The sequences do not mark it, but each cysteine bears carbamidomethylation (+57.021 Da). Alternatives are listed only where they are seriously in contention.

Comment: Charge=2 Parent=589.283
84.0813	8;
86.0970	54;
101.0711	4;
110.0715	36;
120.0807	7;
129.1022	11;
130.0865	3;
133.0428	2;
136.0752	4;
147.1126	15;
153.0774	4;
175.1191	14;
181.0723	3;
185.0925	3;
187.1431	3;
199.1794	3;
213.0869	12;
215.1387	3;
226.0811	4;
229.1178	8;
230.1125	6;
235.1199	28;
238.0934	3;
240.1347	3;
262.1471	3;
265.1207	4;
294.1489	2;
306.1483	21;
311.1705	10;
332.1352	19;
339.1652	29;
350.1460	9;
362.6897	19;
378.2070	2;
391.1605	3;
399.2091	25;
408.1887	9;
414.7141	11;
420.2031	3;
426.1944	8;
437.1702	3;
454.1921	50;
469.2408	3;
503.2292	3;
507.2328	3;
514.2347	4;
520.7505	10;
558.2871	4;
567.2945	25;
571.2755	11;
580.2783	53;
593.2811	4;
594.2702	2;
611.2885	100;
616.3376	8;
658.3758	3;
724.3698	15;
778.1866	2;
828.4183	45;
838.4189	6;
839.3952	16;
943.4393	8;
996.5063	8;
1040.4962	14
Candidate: [Gln->pyro-Glu]-QNLDLPDHSR
Assignment confidence: 0.99
Modifications: cyclisation to pyroglutamate on the N-terminus | Elemental formula: C49H76N16O18 | Explained intensity: 62% | From protein: Zinc finger protein 37 homolog (ZFP37, Q9Y6Q3) | Location: 186-195 | Species: Homo sapiens
Explained peaks: 611.2885 -> y5+, 86.0970 -> immonium L/I, 580.2783 -> p-H2O++, 454.1921 -> b4+, 110.0715 -> immonium H, 339.1652 -> b3+, 399.2091 -> y3+, 306.1483 -> y5++, 362.6897 -> y6++, 839.3952 -> y7+, 724.3698 -> y6+, 175.1191 -> y1+, 213.0869 -> internal PD, 311.1705 -> a3+, 350.1460 -> internal PDH, 229.1178 -> internal LD, 426.1944 -> a4+, 226.0811 -> b2+, 101.0711 -> immonium Q, 593.2811 -> y5-H2O+, 514.2347 -> y4+, 262.1471 -> y2+, 437.1702 -> b4-NH3+, 185.0925 -> internal PD-CO, 420.2031 -> y7++

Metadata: Source organism: Homo sapiens. Sample details: strain: U2OS; treatment: untreated; time: 0 h; extract: His10-SUMO-2 conjugate purification (denaturing). Protease used: trypsin. The method of fragmentation was HCD.